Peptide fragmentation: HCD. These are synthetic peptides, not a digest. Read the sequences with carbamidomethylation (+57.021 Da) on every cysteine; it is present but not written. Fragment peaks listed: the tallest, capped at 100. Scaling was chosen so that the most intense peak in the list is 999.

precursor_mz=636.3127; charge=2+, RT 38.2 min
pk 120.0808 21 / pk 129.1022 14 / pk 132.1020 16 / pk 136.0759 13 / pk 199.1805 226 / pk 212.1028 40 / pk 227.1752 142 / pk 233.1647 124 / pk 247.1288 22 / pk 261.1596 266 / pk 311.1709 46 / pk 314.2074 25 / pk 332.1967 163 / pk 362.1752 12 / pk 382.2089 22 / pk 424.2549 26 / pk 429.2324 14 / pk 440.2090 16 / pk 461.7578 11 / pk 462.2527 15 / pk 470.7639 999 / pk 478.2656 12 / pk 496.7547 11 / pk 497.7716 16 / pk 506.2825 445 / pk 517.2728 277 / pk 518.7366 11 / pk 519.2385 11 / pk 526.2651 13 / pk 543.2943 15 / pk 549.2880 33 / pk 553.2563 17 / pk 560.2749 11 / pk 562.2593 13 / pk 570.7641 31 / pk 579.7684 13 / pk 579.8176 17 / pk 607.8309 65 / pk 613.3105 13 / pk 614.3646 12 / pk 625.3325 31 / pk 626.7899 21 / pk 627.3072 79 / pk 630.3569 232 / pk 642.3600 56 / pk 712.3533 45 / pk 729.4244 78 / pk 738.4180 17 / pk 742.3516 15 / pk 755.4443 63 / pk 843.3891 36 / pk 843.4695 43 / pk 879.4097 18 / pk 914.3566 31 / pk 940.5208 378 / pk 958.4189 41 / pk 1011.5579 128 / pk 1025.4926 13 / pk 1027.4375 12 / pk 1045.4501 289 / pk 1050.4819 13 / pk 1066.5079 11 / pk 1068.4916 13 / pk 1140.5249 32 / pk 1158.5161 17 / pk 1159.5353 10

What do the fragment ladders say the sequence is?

With a charge of 2+, the precursor at m/z 636.3127 amounts to 1270.611 Da as a neutral molecule.

The y series goes from the C-terminus, and its starting value is water plus a proton (19.018):
y1 132.1020: +113.0842 = L/I
y2 247.1288: +115.0268 = D
y? 549.2880: +302.1592 = residues not identified by this step
y? 712.3533: +163.0653 = Y
y? 843.3891: +131.0358 = M
y? 958.4189: +115.0298 = D
y? 1045.4501: +87.0312 = S
Between the last y ion and the whole peptide (MH+): 226.17 = a gap consistent with L/I + L/I

Take a proton (1.007) as the start and read the b series from the N-terminus:
b2 227.1752: +226.1679 = a gap consistent with L/I + L/I
b3 314.2074: +87.0322 = S
b4 429.2324: +115.0250 = D
b5 560.2749: +131.0425 = M
b? 1025.4926: +465.2177 = residues not identified by this step
b? 1140.5249: +115.0323 = D
Step from the last b ion to MH+ less water: 113.08 = L/I

Partial sequence: <226.1679>SDMY<302.1592>DL. L = Leu or Ile.

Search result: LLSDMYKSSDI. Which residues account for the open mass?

LL weighs 226.168, for the gap of 226.1679.
KSS weighs 302.159, for the gap of 302.1592.
Its calculated mass is 1270.612 Da, and the precursor gives 1270.611.

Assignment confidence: 99%
Interpreted peaks: y(9)+ (1045.4501), a(2)+ (199.1805), b(2)+ (227.1752), prec-H2O++ (627.3072), y(6)+ (712.3533), y(8)+ (958.4189), y(7)+ (843.3891), y(5)+ (549.2880), b(10)+ (1140.5249), b(10)++ (570.7641), b(3)+ (314.2074), y(2)+ (247.1288), y(1)+ (132.1020), b(4)+ (429.2324), y(10)++ (579.7684), b(9)+ (1025.4926), Y immonium (136.0759), y(9)-H2O+ (1027.4375), b(5)+ (560.2749)